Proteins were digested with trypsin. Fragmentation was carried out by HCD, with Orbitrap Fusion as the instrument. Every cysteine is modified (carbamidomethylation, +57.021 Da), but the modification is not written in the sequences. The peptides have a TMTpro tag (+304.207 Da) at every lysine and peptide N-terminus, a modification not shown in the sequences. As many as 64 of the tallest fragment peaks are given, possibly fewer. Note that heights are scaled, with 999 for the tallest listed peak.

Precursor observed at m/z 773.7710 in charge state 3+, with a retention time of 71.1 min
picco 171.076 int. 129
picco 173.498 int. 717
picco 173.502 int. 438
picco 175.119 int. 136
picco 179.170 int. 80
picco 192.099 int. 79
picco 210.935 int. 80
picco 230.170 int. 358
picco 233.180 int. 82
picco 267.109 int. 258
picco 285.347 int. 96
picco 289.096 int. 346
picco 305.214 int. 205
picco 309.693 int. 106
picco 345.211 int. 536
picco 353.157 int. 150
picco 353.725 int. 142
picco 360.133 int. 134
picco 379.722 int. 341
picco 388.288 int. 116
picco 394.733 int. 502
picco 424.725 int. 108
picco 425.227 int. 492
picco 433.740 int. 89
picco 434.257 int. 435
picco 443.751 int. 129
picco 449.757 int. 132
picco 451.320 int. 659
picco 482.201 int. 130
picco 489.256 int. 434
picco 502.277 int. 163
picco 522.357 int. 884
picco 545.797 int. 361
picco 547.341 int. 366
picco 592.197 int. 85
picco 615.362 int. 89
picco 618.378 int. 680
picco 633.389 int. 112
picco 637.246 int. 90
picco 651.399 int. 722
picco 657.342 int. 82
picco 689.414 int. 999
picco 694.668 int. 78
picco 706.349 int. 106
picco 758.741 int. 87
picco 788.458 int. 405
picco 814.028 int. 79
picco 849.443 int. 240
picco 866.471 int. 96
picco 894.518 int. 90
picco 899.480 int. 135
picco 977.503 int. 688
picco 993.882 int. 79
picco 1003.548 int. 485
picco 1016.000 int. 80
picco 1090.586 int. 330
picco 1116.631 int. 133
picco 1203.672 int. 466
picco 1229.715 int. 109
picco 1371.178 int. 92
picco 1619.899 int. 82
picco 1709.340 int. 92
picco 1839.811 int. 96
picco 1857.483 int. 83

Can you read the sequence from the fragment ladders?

Precursor m/z = 773.7710, charge = 3+, neutral mass = 2318.291 Da.

y fragments, read from the C-terminus, starting with one water and one proton (19.018):
y1 451.320: +432.302 = K(+304.21)
y2 522.357: +71.037 = A
y3 651.399: +129.042 = E
y4 788.458: +137.059 = H
y6 1003.548: +215.090 = a gap consistent with N + T, or Q + S
y7 1116.631: +113.083 = L/I
y8 1229.715: +113.084 = L/I
Remaining mass between the last y ion and MH+: 1089.58 = unidentified residues

We read the b series from the N-terminus, starting from a proton (1.007):
b1 434.257: +433.250 = E with the terminal +304.21
b2 547.341: +113.084 = L/I
b3 618.378: +71.037 = A
b4 689.414: +71.036 = A
b5 849.443: +160.029 = C(+57.02)
b6 977.503: +128.060 = Q
b7 1090.586: +113.083 = L/I
b8 1203.672: +113.086 = L/I

Result: ELAACQLLL<gap 215.090>HEAK, incomplete where a mass is shown. Read L as L or I.

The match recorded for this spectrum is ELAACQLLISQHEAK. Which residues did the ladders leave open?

The gap of 215.090 is SQ, calculated 215.091.
Peptide mass: 2318.291 Da (calculated).

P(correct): 0.99
Fragment assignments:
689.414	b4+
522.357	y2+
651.399	y3+
977.503	b6+
618.378	b3+
451.320	y1+
394.733	y4++
1003.548	y6+
1203.672	b8+
434.257	b1+
788.458	y4+
547.341	b2+
289.096	CQ internal
1090.586	b7+
267.109	HE internal
849.443	b5+
305.214	whole tag
502.277	y6++
353.157	SQH internal
899.480	b13++
360.133	ACQ internal
1116.631	y7+
449.757	y5-H2O++
482.201	SQHE internal
633.389	y3-H2O+
1229.715	y8+
615.362	y8++